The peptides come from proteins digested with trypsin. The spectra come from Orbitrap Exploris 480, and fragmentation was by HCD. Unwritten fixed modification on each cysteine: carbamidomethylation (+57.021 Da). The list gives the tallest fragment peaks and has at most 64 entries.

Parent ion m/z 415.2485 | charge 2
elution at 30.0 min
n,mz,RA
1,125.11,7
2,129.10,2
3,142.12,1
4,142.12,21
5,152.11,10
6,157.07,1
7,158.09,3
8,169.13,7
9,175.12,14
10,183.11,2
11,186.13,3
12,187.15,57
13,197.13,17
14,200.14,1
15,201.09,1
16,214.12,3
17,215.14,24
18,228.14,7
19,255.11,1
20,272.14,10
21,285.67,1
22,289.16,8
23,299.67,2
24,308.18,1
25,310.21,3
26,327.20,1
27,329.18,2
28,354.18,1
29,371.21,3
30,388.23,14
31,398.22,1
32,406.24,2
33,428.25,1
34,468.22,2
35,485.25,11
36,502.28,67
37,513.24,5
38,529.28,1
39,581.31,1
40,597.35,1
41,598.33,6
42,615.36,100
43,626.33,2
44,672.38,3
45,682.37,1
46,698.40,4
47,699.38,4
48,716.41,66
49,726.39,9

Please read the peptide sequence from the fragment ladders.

In neutral form, the 2+ precursor at m/z 415.2485 has a mass of 828.482 Da.

The y series is read from the C-terminus and starts from water plus a proton (19.018):
y1 175.12: +156.10 = R
y2 289.16: +114.04 = N
y3 388.23: +99.07 = V
y4 502.28: +114.05 = N
y5 615.36: +113.08 = L/I
y6 716.41: +101.05 = T
Mass difference, last y ion to MH+: 113.08 = L/I

With a calculated mass of 828.482 Da, LTLNVNR is the matched peptide. Note that the steps do not separate L from I.

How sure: very high, 99%
Labelled peaks: y5 = 615.36; y4 = 502.28; y6 = 716.41; a2 = 187.15; b2 = 215.14; b2-H2O = 197.13; y1 = 175.12; y3 = 388.23; y4-NH3 = 485.25; y2-NH3 = 272.14; y2 = 289.16; internal LN = 228.14; y5-NH3 = 598.33; y6-H2O = 698.40; y6-NH3 = 699.38; y3-NH3 = 371.21; y1-NH3 = 158.09; b3-H2O = 310.21; internal NV = 214.12; internal NV-CO = 186.13; y5-NH3^2+ = 299.67; internal TLN = 329.18; prec-H2O^2+ = 406.24; y5^2+ = 308.18; internal LN-CO = 200.14; internal TLNV = 428.25; internal LNV = 327.20